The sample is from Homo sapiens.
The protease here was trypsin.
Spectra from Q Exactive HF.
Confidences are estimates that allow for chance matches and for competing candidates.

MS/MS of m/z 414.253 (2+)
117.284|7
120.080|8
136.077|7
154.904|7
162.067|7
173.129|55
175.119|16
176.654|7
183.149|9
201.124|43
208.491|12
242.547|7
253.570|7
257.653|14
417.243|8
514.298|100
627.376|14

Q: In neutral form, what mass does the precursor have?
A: (m/z − 1.00728) × 2 = 826.491 Da.

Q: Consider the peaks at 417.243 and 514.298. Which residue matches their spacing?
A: A residue mass of 97.053, that of proline (P), matches the observed gap of 97.055.

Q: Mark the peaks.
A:
175.119,y1
417.243,y3
514.298,y4
257.653,y4++
627.376,y5
201.124,b2
173.129,a2

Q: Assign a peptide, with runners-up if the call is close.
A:
  SLIPLER (almost certain)

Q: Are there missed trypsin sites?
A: No missed cleavages.

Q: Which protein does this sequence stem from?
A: Filamin A-interacting protein 1-like (FILIP1L, Q4L180), residues 814 to 820.

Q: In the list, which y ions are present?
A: y1, y3, y4 and y5.

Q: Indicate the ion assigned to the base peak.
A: The ion observed at m/z 514.298 is y4. It represents the last 4 residues (PLER), charge 1+.